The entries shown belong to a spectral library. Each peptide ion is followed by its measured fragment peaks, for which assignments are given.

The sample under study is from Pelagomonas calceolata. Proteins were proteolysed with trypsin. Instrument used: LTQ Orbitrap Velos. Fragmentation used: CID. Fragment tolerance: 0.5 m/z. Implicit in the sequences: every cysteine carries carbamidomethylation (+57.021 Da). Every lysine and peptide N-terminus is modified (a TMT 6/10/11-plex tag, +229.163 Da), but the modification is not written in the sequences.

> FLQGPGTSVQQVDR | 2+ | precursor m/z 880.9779
- 349.23|251 [a1]
- 350.20|73
- 376.21|83
- 377.22|706 [b1]
- 378.23|163 [b1 isotope]
- 462.37|152 [a2]
- 490.34|626 [b2]
- 491.49|200 [b2 isotope]
- 500.42|95
- 507.50|152
- 590.49|195 [a3]
- 618.43|911 [b3]
- 619.46|352 [b3 isotope]
- 628.39|89 [y5-NH3]
- 645.29|77 [y5]
- 675.47|560 [b4]
- 676.48|203 [b4 isotope]
- 744.54|107 [y6 or a5]
- 829.58|95 [b6]
- 831.55|261 [y7]
- 832.49|126 [y7 isotope]
- 850.50|197
- 851.57|68
- 912.60|136 [b7-H2O]
- 930.70|116 [b7]
- 931.61|102
- 932.58|136 [y8]
- 969.56|72
- 990.62|65
- 1017.67|108 [b8]
- 1018.71|67 [b8 isotope]
- 1086.61|625 [y10]
- 1087.61|291 [y10 isotope]
- 1088.58|117
- 1098.70|110 [b9-H2O]
- 1099.70|68
- 1116.73|155 [b9]
- 1117.70|98 [b9 isotope]
- 1125.54|82 [y11-H2O]
- 1143.66|1000 [y11]
- 1144.70|651 [y11 isotope]
- 1145.67|221
- 1244.77|125 [b10]
- 1245.75|105 [b10 isotope]
- 1253.61|68 [y12-H2O]
- 1254.70|302 [y12-NH3]
- 1255.68|206 [y12-NH3 isotope]
- 1271.72|361 [y12]
- 1272.79|254 [y12 isotope]
- 1384.76|343 [y13]
- 1385.82|319 [y13 isotope]
- 1386.82|111
- 1531.87|114
- 1532.83|135
- 1534.01|74
- 1586.90|510 [b13]
- 1587.94|382 [b13 isotope]
- 1588.96|165
- 1602.85|102
- 1603.90|464
- 1604.91|318
- 1605.87|220
- 1606.95|176
- 1608.04|119
Confidence: 0.99

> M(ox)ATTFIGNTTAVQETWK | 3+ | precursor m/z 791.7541
- 376.29|392 [y1]
- 377.22|73
- 452.12|45
- 460.74|33
- 544.39|41 [y2-H2O]
- 562.41|598 [y2]
- 563.37|143 [y2 isotope]
- 591.96|228 [b9 2+]
- 615.67|39
- 616.48|33
- 624.77|240
- 633.51|309 [b10-H2O 2+]
- 642.54|39 [b10 2+]
- 645.61|34
- 660.04|153
- 661.00|34
- 662.28|38
- 663.45|327 [y3]
- 664.40|90 [y3 isotope]
- 668.26|38
- 669.12|1000 [b11-H2O 2+]
- 670.22|68
- 678.09|118 [b11 2+]
- 719.24|144
- 727.47|318 [b12 2+]
- 728.20|137
- 733.28|37
- 746.51|33
- 756.51|55
- 758.58|57
- 759.62|45
- 764.79|47
- 797.45|53 [b5]
- 847.29|77
- 856.36|559 [b14 2+]
- 884.60|47
- 885.54|43
- 889.14|63
- 897.76|250 [b15-H2O 2+]
- 898.75|39
- 902.55|94 [y5-H2O]
- 903.57|63
- 906.81|397 [b15 2+]
- 910.58|165 [b6]
- 911.47|74 [b6 isotope]
- 920.55|279 [y5]
- 921.60|121 [y5 isotope]
- 922.80|48
- 967.53|49 [b7]
- 990.82|705 [b16-H2O 2+]
- 991.62|137
- 999.77|78
- 1001.56|38 [y6-H2O]
- 1002.81|34
- 1019.63|104 [y6]
- 1020.62|72 [y6 isotope]
- 1081.58|52 [b8]
- 1090.69|55 [y7]
- 1182.79|47
- 1354.74|63 [b11]
- 1355.65|52 [b11 isotope]
- 1453.77|121 [b12]
- 1454.75|102 [b12 isotope]
- 1455.92|34
Confidence: 0.99

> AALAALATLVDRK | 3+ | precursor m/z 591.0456
- 230.12|151
- 266.76|305 [y2 2+]
- 273.21|33 [a1]
- 301.23|66 [b1]
- 314.30|22
- 370.79|63 [b6 2+]
- 372.31|64 [b2]
- 375.30|23
- 376.30|113 [y1]
- 377.45|23 [y1 isotope]
- 406.46|32
- 430.53|23
- 447.81|44
- 456.88|23 [b8 2+]
- 457.50|24
- 475.17|28
- 481.05|27 [y6 2+]
- 483.64|23
- 485.38|80 [b3]
- 490.43|33
- 504.47|25
- 509.90|26
- 515.44|48 [y2-NH3]
- 516.48|57 [y7 2+]
- 525.07|50
- 532.43|72 [y2]
- 533.65|58
- 556.48|97 [b4]
- 557.54|25 [b4 isotope]
- 608.46|34 [y9 2+]
- 627.51|210 [b5]
- 628.48|67 [b5 isotope]
- 630.48|97 [y3-NH3]
- 631.42|29 [y3-NH3 isotope]
- 644.41|97
- 698.87|71
- 701.07|122
- 705.22|74
- 707.29|41
- 707.92|216
- 729.57|91 [y4-NH3]
- 730.49|36 [y4-NH3 isotope]
- 735.67|24
- 736.43|163 [y12 2+]
- 737.32|25
- 740.57|86 [b6]
- 741.56|48 [b6 isotope]
- 746.57|28 [y4]
- 771.84|137
- 785.72|24
- 798.57|52
- 799.70|65
- 800.80|28
- 807.95|1000
- 809.43|183
- 810.41|23
- 811.63|51 [b7]
- 842.59|29 [y5-NH3]
- 894.70|39
- 912.64|43 [b8]
- 960.66|30 [y6]
- 1031.81|28 [y7]
- 1239.89|59 [b11]
- 1240.88|38 [b11 isotope]
Confidence: 0.99

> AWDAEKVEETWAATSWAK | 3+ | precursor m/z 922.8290
- 301.31|108 [b1]
- 376.17|282 [y1]
- 447.25|218 [y2]
- 580.57|206 [b6 2+]
- 602.22|651 [b3]
- 603.25|249 [b3 isotope]
- 629.94|256 [b7 2+]
- 633.39|234 [y3]
- 634.55|101 [y3 isotope]
- 673.41|104 [b4]
- 694.49|376 [b8 2+]
- 695.38|162
- 720.38|472 [y4]
- 721.45|152 [y4 isotope]
- 758.90|551 [b9 2+]
- 759.58|166
- 787.48|202
- 800.41|177 [b10-H2O 2+]
- 801.24|276
- 802.34|151
- 803.47|106
- 809.83|808 [b10 2+]
- 821.54|516 [y5]
- 822.50|158 [y5 isotope]
- 858.55|138
- 866.73|129
- 872.32|127
- 879.78|163
- 881.02|183
- 884.47|115
- 888.59|485
- 889.65|217
- 892.40|695 [y6]
- 893.72|424 [b11-H2O 2+]
- 894.85|129
- 938.28|494 [b12 2+]
- 939.12|124
- 963.54|438 [y7]
- 964.48|227 [y7 isotope]
- 974.07|1000
- 983.34|142 [y13 2+]
- 1002.09|111
- 1015.01|112 [b14-H2O 2+]
- 1015.81|205
- 1024.29|465 [b14 2+]
- 1049.76|283
- 1051.22|111
- 1058.51|232 [b15-H2O 2+]
- 1059.38|216
- 1067.66|140 [b15 2+]
- 1068.63|122
- 1083.26|513 [y15 2+]
- 1084.29|326
- 1149.70|233 [y8]
- 1150.69|128 [y8 isotope]
- 1152.41|193
- 1196.29|255 [b17 2+]
- 1234.04|166 [y17 2+]
- 1235.07|122
- 1250.84|108 [y9]
- 1270.03|100
- 1305.10|601
- 1305.96|463
- 1306.98|194
Confidence: 0.99

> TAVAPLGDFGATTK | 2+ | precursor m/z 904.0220
- 303.38|45 [a1]
- 331.24|160 [b1]
- 358.38|35 [y1-H2O]
- 374.30|78 [a2]
- 376.27|101 [y1]
- 402.29|409 [b2]
- 403.25|76 [b2 isotope]
- 473.35|148 [a3]
- 474.39|43
- 477.38|93 [y2]
- 500.38|68
- 501.36|747 [b3]
- 502.34|109 [b3 isotope]
- 544.56|68 [a4]
- 571.52|37
- 572.43|803 [b4]
- 573.37|163 [b4 isotope]
- 578.41|116 [y3]
- 618.94|44
- 649.46|61 [y4]
- 706.51|135 [y5]
- 707.51|48 [y5 isotope]
- 754.56|36 [a6]
- 782.54|129 [b6]
- 783.73|44 [b6 isotope]
- 835.69|34 [y6-H2O]
- 839.67|51 [b7]
- 853.61|540 [y6]
- 854.60|191 [y6 isotope]
- 868.03|36
- 872.17|39
- 950.65|38 [y7-H2O]
- 954.67|375 [b8]
- 955.64|139 [b8 isotope]
- 968.69|66 [y7]
- 969.86|48 [y7 isotope]
- 1025.64|201 [y8]
- 1026.60|111 [y8 isotope]
- 1076.30|34
- 1101.71|42 [b9]
- 1138.77|46 [y9]
- 1158.70|36 [b10]
- 1217.86|58 [y10-H2O]
- 1229.72|65 [b11]
- 1230.96|43
- 1234.82|88
- 1235.79|1000 [y10]
- 1236.80|563 [y10 isotope]
- 1237.99|91
- 1288.90|36 [y11-H2O]
- 1306.87|427 [y11]
- 1307.84|244 [y11 isotope]
- 1308.80|44
- 1405.90|141 [y12]
- 1406.90|63 [y12 isotope]
- 1432.97|36
- 1476.97|104 [y13]
- 1478.12|62 [y13 isotope]
- 1577.93|49
- 1649.07|69
- 1650.01|193
- 1651.00|113
- 1651.98|64
- 1653.05|60
Confidence: 0.99